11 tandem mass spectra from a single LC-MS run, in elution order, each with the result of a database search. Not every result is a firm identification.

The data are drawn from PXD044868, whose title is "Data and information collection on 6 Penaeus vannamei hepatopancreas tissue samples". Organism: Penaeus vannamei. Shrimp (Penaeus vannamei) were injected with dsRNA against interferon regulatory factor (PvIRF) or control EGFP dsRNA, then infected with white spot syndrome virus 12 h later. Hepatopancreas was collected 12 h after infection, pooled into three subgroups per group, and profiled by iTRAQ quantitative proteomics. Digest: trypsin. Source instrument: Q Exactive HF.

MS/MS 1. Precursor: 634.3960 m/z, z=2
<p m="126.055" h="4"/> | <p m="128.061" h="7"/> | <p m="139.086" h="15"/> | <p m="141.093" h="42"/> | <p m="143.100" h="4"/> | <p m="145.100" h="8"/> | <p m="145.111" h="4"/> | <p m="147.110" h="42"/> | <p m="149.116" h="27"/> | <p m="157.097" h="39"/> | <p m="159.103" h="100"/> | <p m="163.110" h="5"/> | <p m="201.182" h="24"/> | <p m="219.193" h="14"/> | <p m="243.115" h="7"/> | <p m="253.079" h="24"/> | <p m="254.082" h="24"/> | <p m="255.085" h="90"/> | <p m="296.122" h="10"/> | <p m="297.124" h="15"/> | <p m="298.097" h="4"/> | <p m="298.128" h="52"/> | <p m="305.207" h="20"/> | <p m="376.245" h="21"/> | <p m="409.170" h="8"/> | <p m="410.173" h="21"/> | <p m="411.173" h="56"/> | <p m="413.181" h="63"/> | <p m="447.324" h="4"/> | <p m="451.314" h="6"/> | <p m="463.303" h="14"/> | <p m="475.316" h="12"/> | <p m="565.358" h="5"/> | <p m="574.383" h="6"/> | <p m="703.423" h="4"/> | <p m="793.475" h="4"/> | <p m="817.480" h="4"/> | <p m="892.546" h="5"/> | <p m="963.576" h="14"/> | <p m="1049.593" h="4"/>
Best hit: [iTRAQ8plex]-IGVEGGK[iTRAQ8plex] [unlikely]
Precursor neutral mass: 1266.777 Da
Matched peaks: 475.316 is b2 | 574.383 is b3 | 451.314 is y1 | 565.358 is y3 | 447.324 is a2 | 817.480 is b6 | 793.475 is y5 | 703.423 is b4

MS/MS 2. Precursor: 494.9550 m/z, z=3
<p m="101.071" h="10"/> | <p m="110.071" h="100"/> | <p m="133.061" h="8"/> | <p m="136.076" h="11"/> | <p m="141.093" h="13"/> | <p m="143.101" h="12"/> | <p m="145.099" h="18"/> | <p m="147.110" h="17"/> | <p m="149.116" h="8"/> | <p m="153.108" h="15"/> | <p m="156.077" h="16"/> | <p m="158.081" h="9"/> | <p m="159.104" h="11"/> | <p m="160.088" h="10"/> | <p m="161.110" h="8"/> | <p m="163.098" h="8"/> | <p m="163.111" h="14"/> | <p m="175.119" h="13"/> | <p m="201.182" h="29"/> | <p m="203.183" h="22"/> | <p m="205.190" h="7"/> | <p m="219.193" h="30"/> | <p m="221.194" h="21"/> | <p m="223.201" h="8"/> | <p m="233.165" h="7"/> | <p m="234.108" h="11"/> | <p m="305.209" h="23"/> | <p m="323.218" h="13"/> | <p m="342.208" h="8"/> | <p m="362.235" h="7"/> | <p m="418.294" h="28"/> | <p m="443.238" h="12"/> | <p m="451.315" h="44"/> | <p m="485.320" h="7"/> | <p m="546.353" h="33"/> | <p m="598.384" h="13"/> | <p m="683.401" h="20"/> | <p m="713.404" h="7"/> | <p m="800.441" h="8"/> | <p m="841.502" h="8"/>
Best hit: [iTRAQ8plex]-IHSAGDFK[iTRAQ8plex] [possible]
Precursor neutral mass: 1481.843 Da
Matched peaks: 110.071 is imm. H | 451.315 is y1 | 418.294 is b1 | 305.209 is whole tag | 598.384 is y2 | 443.238 is b6^2 | 713.404 is y3

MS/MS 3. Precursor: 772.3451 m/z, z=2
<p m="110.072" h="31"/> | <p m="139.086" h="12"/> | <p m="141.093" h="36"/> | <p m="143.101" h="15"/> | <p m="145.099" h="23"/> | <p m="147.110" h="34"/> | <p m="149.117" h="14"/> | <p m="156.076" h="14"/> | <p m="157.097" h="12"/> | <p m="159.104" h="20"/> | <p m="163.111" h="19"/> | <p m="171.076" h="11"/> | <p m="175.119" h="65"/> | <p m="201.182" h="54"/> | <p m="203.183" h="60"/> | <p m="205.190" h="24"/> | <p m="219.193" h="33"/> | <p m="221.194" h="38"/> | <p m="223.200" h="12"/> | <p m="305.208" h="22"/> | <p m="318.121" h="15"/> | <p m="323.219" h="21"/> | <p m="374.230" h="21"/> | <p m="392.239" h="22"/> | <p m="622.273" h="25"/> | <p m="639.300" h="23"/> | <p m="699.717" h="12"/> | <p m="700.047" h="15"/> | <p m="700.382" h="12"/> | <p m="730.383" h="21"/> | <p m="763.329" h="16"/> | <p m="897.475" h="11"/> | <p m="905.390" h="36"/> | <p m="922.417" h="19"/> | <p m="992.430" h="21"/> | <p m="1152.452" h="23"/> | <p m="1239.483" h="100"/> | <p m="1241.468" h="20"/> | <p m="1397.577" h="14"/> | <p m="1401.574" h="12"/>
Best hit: none found
Precursor neutral mass: 1542.676 Da

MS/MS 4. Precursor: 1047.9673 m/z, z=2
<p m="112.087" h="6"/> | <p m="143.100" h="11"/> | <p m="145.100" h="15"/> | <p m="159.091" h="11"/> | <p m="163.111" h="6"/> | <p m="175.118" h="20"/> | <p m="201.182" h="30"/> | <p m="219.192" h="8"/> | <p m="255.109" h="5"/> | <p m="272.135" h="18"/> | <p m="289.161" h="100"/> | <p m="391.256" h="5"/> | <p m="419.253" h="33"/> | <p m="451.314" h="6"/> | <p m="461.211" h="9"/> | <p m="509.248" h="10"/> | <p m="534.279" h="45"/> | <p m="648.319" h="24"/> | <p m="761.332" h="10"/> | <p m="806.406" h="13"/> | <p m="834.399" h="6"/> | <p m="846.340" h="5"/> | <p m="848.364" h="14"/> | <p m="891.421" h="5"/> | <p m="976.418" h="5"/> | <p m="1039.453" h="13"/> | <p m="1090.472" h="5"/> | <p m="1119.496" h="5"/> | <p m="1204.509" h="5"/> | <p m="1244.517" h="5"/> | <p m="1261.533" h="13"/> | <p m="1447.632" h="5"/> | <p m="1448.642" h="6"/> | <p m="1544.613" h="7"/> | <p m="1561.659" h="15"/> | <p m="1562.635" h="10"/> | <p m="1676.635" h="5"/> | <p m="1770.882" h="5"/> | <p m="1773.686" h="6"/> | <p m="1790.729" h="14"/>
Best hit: [iTRAQ8plex]-NDNWGNNQSGGWGDNR [confident]
Calculated monoisotopic mass: 2093.9206 Da
Matched intensity: 75%
Precursor neutral mass: 2093.920 Da
Stretches of unproven order: G13-D14
Matched peaks: 289.161 is y2 | 534.279 is b2 | 419.253 is b1 | 648.319 is b3 | 175.118 is y1 | 272.135 is y2-NH3 | 1561.659 is y14 | 848.364 is y8 | 1261.533 is y12 | 1039.453 is parent-NH3^2 | 806.406 is a4 | 159.091 is imm. W | 761.332 is y7 | 461.211 is y4 | 1544.613 is y14-NH3 | 834.399 is b4 | 112.087 is imm. R-NH3 | 1448.642 is b11 | 1244.517 is y12-NH3 | 1447.632 is y13 | 891.421 is b5 | 976.418 is y9 | 1119.496 is b7 | 1204.509 is y11 | 391.256 is a1 | 1090.472 is y10

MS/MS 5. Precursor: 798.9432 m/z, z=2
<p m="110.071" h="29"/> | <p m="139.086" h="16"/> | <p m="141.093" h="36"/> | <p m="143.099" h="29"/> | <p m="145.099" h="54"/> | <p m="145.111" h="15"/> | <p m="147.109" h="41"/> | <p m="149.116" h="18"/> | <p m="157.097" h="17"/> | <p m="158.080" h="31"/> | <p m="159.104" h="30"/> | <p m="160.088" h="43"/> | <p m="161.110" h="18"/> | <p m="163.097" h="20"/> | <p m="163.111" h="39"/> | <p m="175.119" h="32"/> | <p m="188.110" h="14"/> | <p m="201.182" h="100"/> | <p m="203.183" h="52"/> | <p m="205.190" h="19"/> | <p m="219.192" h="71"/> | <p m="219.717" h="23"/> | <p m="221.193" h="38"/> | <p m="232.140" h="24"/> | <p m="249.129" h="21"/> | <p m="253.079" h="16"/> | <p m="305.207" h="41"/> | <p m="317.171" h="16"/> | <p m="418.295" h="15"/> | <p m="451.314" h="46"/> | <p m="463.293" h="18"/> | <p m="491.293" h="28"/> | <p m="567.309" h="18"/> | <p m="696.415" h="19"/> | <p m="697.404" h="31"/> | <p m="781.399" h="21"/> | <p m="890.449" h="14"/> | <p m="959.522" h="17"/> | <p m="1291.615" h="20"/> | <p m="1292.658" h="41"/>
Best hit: [iTRAQ8plex]-WFHDQGAK[iTRAQ8plex] [likely]
Precursor neutral mass: 1595.872 Da
Matched peaks: 451.314 is y1 | 110.071 is imm. H | 491.293 is b1 | 463.293 is a1 | 959.522 is y6 | 890.449 is b4

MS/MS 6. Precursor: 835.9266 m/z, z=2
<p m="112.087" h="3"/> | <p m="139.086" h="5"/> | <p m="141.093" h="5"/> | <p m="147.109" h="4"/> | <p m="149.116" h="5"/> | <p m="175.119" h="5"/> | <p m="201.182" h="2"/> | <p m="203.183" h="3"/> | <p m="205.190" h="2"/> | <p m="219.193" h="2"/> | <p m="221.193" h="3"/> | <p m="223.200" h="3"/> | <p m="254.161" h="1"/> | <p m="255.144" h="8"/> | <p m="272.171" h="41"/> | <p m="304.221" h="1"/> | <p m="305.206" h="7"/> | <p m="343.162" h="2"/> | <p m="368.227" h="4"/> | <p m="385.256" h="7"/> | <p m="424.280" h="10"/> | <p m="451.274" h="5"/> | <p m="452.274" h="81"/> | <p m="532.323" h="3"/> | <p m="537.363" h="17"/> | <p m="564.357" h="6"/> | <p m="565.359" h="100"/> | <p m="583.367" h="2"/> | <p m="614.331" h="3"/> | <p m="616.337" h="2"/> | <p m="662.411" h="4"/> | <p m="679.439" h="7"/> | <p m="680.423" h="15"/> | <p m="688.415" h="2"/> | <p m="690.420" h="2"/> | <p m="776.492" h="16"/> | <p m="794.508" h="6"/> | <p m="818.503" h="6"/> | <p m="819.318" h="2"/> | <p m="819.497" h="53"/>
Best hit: no peptide assigned
Precursor neutral mass: 1669.839 Da

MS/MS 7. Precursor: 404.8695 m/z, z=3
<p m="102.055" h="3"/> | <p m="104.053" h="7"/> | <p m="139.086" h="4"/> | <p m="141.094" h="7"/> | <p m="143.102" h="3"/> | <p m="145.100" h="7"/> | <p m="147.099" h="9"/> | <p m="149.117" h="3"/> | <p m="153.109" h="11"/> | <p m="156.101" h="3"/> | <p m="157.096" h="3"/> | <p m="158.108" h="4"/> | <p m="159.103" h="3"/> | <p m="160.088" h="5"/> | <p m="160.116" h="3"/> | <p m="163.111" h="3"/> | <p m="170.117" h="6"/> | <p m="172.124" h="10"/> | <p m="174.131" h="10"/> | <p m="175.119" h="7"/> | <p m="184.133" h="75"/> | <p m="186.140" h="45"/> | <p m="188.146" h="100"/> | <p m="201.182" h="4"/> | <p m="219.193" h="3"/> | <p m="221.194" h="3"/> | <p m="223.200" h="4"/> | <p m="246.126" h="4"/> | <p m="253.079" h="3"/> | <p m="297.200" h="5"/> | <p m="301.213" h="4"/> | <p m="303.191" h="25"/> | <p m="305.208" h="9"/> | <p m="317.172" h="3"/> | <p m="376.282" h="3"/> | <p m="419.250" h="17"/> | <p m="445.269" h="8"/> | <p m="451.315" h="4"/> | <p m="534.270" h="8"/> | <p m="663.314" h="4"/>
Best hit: [iTRAQ8plex]-NMEDMIR [possible]
Precursor neutral mass: 1211.587 Da
Matched peaks: 419.250 is b1 | 534.270 is y4 | 104.053 is imm. M | 175.119 is y1 | 663.314 is y5 | 102.055 is imm. E

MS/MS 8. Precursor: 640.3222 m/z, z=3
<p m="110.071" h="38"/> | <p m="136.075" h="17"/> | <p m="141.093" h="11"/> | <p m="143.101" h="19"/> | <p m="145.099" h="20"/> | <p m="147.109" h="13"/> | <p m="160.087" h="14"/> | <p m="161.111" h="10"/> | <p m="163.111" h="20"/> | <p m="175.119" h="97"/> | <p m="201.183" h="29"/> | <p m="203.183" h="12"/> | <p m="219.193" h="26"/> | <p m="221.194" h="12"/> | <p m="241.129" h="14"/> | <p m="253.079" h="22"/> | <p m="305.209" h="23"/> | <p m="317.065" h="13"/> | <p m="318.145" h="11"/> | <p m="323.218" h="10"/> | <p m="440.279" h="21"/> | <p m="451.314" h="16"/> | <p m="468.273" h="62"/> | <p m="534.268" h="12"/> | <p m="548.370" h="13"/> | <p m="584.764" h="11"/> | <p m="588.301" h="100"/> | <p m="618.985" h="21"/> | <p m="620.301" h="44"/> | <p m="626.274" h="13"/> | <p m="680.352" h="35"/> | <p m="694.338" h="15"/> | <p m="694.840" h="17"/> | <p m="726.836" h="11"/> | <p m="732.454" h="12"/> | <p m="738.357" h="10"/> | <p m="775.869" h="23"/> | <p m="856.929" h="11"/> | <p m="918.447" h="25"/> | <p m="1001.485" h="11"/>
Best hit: [iTRAQ8plex]-YPDTRPM[Oxidation]GFPFDR [possible]
Precursor neutral mass: 1917.945 Da
Matched peaks: 588.301 is y10-CH4SO^2 | 175.119 is y1 | 468.273 is b1 | 620.301 is y10^2 | 680.352 is b3 | 918.447 is y8-CH4SO | 440.279 is a1 | 618.985 is parent-CH4SO^3 | 136.075 is imm. Y | 534.268 is y4 | 738.357 is y6

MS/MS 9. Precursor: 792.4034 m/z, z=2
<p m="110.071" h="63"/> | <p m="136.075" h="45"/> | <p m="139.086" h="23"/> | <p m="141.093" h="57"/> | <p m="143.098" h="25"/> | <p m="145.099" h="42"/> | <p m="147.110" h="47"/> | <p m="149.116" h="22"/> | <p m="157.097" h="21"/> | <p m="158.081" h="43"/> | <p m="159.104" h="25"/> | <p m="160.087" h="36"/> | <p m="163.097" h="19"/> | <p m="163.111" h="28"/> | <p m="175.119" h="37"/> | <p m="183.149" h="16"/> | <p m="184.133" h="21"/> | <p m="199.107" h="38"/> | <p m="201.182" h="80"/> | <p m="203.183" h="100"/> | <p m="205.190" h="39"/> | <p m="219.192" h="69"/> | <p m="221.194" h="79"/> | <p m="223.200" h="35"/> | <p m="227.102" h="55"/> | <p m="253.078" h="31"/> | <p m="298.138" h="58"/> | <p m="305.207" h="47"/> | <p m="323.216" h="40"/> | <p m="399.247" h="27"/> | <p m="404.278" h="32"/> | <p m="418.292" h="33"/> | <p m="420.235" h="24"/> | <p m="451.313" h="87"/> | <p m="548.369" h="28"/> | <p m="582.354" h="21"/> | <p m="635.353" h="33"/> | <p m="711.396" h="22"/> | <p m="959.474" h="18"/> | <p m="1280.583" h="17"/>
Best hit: no reliable match
Precursor neutral mass: 1582.792 Da

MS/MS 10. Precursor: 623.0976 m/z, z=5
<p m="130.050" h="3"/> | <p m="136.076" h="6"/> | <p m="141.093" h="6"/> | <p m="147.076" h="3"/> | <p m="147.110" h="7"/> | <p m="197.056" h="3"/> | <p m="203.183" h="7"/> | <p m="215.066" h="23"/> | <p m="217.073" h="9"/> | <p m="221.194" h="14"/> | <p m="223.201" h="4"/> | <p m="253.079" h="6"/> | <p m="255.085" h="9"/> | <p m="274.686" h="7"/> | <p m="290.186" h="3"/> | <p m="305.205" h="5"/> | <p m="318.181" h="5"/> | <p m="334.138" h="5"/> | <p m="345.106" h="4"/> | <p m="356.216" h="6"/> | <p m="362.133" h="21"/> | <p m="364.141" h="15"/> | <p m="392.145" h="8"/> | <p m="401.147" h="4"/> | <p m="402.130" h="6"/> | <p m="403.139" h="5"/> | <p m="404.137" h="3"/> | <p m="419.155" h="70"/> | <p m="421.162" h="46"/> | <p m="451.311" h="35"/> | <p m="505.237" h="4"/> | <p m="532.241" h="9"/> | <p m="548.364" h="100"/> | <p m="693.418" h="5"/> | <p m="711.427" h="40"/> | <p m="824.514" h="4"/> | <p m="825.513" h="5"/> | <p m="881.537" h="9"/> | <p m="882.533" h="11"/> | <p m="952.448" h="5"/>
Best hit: no peptide assigned
Precursor neutral mass: 3110.452 Da

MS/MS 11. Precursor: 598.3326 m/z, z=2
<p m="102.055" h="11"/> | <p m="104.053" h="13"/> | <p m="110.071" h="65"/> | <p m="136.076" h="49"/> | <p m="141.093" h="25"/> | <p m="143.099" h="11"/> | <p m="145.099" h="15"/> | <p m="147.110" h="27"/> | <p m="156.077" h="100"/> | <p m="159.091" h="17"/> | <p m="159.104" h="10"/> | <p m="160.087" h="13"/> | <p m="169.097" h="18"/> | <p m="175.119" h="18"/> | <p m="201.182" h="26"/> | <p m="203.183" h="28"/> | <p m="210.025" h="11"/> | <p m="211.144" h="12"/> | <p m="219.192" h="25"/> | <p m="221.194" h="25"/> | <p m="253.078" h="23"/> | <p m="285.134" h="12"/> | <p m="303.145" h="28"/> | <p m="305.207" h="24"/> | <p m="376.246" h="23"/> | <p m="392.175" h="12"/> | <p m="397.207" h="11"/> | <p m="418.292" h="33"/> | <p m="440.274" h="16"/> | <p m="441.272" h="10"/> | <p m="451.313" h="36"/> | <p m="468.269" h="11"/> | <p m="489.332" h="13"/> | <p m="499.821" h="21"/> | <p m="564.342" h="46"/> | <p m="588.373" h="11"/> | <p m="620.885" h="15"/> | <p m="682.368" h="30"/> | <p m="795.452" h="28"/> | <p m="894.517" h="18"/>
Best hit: not identified
Precursor neutral mass: 1194.651 Da